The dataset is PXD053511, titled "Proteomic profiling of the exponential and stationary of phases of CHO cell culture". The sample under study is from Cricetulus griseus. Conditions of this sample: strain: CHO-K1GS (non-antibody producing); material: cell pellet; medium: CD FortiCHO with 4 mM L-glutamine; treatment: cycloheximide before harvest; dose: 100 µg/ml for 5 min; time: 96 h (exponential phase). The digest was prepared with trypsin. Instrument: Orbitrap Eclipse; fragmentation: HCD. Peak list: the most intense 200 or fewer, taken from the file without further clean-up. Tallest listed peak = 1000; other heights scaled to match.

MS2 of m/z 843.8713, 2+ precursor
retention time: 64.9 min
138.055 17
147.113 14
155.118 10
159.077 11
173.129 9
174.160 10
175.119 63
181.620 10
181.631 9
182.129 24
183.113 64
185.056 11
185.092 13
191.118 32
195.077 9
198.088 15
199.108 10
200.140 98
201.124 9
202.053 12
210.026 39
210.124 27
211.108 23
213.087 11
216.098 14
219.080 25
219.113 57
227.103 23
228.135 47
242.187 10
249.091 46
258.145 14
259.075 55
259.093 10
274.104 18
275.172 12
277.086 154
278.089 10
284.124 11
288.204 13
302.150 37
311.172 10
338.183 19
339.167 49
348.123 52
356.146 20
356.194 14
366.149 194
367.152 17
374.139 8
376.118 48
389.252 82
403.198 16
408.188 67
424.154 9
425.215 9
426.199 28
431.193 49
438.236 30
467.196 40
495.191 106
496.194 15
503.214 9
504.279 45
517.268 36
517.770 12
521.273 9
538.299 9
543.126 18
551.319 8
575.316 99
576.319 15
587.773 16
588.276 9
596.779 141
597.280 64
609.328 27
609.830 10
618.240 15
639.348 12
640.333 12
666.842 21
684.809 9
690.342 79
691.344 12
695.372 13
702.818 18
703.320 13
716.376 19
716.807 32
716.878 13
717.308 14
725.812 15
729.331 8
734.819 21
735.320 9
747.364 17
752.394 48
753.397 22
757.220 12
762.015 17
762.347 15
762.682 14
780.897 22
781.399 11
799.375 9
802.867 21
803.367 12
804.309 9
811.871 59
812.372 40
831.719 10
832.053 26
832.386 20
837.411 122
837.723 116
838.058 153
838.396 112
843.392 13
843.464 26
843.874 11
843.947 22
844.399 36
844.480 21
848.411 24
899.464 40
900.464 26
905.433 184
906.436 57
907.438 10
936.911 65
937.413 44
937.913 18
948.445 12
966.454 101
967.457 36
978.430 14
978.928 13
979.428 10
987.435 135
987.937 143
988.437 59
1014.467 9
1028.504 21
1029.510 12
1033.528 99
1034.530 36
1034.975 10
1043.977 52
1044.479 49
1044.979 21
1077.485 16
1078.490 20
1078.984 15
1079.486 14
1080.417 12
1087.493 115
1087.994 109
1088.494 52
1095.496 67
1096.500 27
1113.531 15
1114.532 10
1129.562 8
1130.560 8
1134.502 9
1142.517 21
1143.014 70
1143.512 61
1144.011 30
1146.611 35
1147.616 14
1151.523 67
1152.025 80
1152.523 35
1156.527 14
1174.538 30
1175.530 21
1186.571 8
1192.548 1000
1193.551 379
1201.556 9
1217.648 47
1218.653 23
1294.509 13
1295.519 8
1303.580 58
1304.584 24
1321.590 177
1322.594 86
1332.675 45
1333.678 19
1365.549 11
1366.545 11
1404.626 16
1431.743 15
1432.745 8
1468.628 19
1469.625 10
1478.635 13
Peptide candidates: {"FAM[Oxidation]EPEEFDADTLR": "99%"}
Modifications: oxidation on M3; Precursor error: +2.2 ppm; Explained intensity: 49%; Bonds covered: 12 of 13; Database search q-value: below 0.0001; Observed mass: 1685.728 Da; Order not fixed by the main ion series: F1-A2
Explained peaks:
ion	m/z
y10	1192.548
y10 M+1	1193.551
b3	366.149
y11	1321.590
int. M[Oxidation]E	277.086
y10 2+	596.779
y7	837.411
b4	495.191
y8	966.454
y5	575.316
y11 M+1	1322.594
y3	389.252
y6	690.342
y9	1095.496
y10 2+ M+1	597.280
y1	175.119
precursor-CH4SO 2+	811.871
y11-H2O	1303.580
b2	219.113
int. M[Oxidation]E-H2O	259.075
int. AM[Oxidation]E	348.123
b4-CH4SO	431.193
int. M[Oxidation]E-CO	249.091
y4	504.279
a4	467.196
precursor-CH4SO 2+ M+1	812.372
b3-CH4SO	302.150
y8 M+1	967.457
a2	191.118
y10-H2O	1174.538
y9 M+1	1096.500
int. AM[Oxidation]	219.080
y11-H2O M+1	1304.584
int. EP	227.103
y12 2+	734.819
y9-H2O M+1	1078.490
int. EPE	356.146
y12	1468.628
y12-CH4SO 2+	702.818
b3 M+1	367.152
y10-H2O 2+	587.773
y9-H2O	1077.485
y12-CH4SO	1404.626
b4 M+1	496.194
y5 M+1	576.319
y12-H2O 2+	725.812
int. PEEFD	618.240
y9-H2O M+2	1079.486
y2	288.204
y12-CH4SO 2+ M+1	703.320
y6 M+1	691.344
y8-H2O	948.445
precursor 2+	843.874
int. EP-CO	199.108
y12 M+1	1469.625
int. EE	259.093
int. M[Oxidation]E M+1	278.089
y12 2+ M+1	735.320
int. PEEF	503.214
y10-H2O 2+ M+1	588.276
int. M[Oxidation]EP	374.139